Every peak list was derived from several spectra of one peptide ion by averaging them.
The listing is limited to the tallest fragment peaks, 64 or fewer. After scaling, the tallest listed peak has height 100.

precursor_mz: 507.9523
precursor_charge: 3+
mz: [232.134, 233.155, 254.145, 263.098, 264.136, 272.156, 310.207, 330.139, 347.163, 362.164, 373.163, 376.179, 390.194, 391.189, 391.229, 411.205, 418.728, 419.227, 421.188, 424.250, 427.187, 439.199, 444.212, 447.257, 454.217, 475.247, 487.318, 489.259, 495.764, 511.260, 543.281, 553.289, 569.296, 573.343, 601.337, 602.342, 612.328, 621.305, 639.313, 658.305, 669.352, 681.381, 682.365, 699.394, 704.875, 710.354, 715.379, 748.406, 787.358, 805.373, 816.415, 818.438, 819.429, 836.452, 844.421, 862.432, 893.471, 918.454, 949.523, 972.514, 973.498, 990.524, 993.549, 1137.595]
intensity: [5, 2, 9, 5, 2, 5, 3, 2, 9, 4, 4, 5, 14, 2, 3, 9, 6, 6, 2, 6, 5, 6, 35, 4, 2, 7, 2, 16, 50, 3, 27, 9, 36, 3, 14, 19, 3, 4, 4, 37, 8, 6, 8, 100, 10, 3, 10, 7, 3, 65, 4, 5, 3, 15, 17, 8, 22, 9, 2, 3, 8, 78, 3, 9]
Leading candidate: IASLFPGHPLVNEK (high)
PTMs: none
Residues the ladder does not order: N12-K14
Peak identities: 254.145 b3-18, 272.156 b3, 310.207 internal PLV, 373.163 y3-17, 390.194 y3, 418.728 y7^2, 419.227 internal ASLF, 424.250 internal PLVN, 439.199 internal FPGH, 489.259 y4, 495.764 y9^2, 553.289 internal PLVNE, 569.296 y10^2, 601.337 internal PGHPLV, 602.342 y5, 669.352 y12^2, 681.381 y6-18, 682.365 y6-17, 699.394 y6, 704.875 y13^2, 818.438 y7-18, 819.429 y7-17, 836.452 y7, 893.471 y8, 972.514 y9-18, 973.498 y9-17, 990.524 y9, 1137.595 y10

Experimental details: The biological material was derived from Zea mays. Fragmented by CID.